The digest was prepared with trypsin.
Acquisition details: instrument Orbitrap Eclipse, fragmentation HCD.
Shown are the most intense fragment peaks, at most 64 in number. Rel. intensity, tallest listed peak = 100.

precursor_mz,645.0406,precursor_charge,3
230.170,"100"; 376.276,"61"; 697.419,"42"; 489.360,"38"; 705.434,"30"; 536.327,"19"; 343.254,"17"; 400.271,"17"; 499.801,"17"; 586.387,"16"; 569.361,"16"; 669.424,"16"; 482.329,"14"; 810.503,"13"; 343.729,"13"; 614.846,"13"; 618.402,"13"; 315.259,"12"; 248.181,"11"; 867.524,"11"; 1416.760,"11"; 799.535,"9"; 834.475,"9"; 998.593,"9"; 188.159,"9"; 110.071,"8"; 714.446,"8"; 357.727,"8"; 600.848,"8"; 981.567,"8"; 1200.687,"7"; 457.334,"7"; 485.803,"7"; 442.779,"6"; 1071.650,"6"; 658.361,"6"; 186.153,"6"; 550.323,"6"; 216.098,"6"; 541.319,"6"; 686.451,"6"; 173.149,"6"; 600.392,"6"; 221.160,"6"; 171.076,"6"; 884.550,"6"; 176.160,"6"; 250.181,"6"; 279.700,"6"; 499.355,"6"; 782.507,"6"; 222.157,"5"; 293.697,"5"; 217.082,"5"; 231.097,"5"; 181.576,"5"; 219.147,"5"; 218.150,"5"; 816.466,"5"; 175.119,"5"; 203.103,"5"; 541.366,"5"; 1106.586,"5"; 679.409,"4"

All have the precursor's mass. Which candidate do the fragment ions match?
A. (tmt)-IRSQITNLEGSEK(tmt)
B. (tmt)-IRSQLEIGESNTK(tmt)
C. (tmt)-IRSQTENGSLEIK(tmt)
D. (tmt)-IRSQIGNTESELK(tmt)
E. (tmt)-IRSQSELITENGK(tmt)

D, peptide (tmt)-IRSQIGNTESELK(tmt). Matched ions (b and y): 9 for A, 9 for B, 11 for C, 20 for D and 8 for E.

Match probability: 0.99
Assignments: [(230.170, "whole tag"), (376.276, "y_1"), (697.419, "b_4-NH3"), (489.360, "y_2"), (705.434, "y_4"), (343.254, "b_1"), (499.801, "b_7++"), (586.387, "b_3"), (569.361, "b_3-NH3"), (482.329, "b_2-NH3"), (810.503, "b_5-NH3"), (614.846, "b_9++"), (618.402, "y_3"), (315.259, "a_1"), (867.524, "b_6-NH3"), (1416.760, "y_11-H2O"), (834.475, "y_5"), (998.593, "b_7"), (714.446, "b_4"), (357.727, "b_4++"), (981.567, "b_7-NH3"), (442.779, "b_6++"), (658.361, "b_10++"), (550.323, "b_8++"), (216.098, "SQ internal"), (541.319, "b_8-H2O++"), (686.451, "a_4"), (600.392, "y_3-H2O"), (884.550, "b_6"), (250.181, "b_2++"), (499.355, "b_2"), (293.697, "b_3++"), (217.082, "ES internal"), (231.097, "TE internal"), (816.466, "y_5-H2O"), (203.103, "TE-CO internal"), (1106.586, "y_8")]